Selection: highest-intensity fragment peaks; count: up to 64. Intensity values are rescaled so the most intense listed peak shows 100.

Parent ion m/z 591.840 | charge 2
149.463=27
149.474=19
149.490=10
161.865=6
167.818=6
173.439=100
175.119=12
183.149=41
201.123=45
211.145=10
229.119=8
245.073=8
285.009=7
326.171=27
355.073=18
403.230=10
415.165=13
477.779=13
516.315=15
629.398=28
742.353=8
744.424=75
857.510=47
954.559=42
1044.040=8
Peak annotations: 175.119 = y1, 403.230 = y3, 516.315 = y4, 629.398 = y5, 744.424 = y6, 857.510 = y7, 954.559 = y8, 477.779 = y8^2+, 229.119 = b2, 326.171 = b3, 201.123 = a2, 183.149 = internal LP-28, 211.145 = internal LP
Top candidate: DLPLDILVER (99%)
Mods: none | Share of listed intensity explained: 62% | Bond coverage: 7 of 9 | Measured neutral mass: 1181.665 Da

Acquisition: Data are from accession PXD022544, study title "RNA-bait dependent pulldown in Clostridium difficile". Species: Clostridioides difficile 630. Recorded for this sample: strain: 630; material: cell lysate; extract: RNA-bait pull-down eluate (streptavidin beads). Digestion enzyme: trypsin. Measured on Orbitrap Fusion (HCD).